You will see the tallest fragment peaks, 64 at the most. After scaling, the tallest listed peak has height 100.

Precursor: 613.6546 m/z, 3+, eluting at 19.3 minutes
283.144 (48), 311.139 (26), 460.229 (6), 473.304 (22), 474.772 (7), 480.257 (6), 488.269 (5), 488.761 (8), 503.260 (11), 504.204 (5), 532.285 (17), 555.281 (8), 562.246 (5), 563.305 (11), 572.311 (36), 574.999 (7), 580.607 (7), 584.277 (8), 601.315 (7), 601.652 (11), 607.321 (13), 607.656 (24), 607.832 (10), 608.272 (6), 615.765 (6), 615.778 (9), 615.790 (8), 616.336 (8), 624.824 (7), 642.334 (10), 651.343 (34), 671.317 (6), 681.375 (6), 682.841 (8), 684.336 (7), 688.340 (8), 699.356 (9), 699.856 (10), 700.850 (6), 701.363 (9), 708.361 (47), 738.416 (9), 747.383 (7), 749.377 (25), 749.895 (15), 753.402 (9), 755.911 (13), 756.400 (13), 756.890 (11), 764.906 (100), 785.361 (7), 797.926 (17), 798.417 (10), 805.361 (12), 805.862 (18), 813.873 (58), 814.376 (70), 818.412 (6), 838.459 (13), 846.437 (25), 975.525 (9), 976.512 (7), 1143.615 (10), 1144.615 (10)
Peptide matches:
1. FYLNSAPAHTTYPTKK (fairly high, 90%)
Formula: C86H127N21O24
Calculated mass: 1837.9363 Da
Matched intensity: 50%
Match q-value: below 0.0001
Protein match: 4-deoxy-L-threo-5-hexosulose-uronate ketol-isomerase (kduI, A0A444VSE4)
Location: 127-142
Residues the ladder does not order: P7-A8, T10-Y12, P13-K16
Annotated peaks:
764.906,y14^2
283.144,a2
708.361,y13^2
572.311,y10^2
651.343,y12^2
311.139,b2
846.437,y15^2
607.656,precursor-H2O^3
473.304,y4
755.911,y14-H2O^2
838.459,y7
756.400,y14-NH3^2
563.305,y10-H2O^2
607.832,y11^2
699.856,y13-NH3^2
1144.615,y10 isotope
642.334,y12-H2O^2
1143.615,y10
699.356,y13-H2O^2
975.525,y8
608.272,b5-NH3
671.317,PAHTTY internal
488.269,y8^2

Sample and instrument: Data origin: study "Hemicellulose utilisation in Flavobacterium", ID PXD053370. The sample material stems from Flavobacterium sp. F52. Recorded for this sample: strain: DSM2064 (UW101); material: whole cells; medium: minimal A medium with xyloglucan. Protein digestion was performed with trypsin. MS used: Orbitrap Fusion.